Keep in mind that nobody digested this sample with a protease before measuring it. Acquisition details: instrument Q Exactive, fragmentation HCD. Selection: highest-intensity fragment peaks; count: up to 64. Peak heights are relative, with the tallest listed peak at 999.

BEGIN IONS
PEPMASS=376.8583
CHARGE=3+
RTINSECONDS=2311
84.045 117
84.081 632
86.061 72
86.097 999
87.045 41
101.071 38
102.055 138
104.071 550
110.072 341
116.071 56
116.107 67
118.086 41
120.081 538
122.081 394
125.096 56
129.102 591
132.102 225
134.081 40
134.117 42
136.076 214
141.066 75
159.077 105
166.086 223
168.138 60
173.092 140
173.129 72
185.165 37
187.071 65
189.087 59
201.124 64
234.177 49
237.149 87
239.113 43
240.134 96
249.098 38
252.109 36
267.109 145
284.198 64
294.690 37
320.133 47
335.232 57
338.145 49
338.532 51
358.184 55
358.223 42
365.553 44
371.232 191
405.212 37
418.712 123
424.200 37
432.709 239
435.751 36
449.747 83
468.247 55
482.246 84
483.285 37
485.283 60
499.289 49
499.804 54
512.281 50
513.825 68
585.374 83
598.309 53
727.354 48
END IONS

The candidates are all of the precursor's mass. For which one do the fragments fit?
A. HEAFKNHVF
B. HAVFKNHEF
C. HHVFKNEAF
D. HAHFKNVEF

A; HEAFKNHVF.

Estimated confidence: 99%
Fragment ions:
* 84.045 = immonium E-H2O
* 84.081 = immonium K-NH3
* 102.055 = immonium E
* 110.072 = immonium H
* 120.081 = immonium F
* 166.086 = y(1)
* 239.113 = a(2)
* 249.098 = b(2)-H2O
* 267.109 = b(2)
* 320.133 = b(3)-H2O
* 338.145 = b(3)
* 424.200 = b(7)-NH3++
* 432.709 = b(7)++
* 482.246 = b(8)++
* 727.354 = b(6)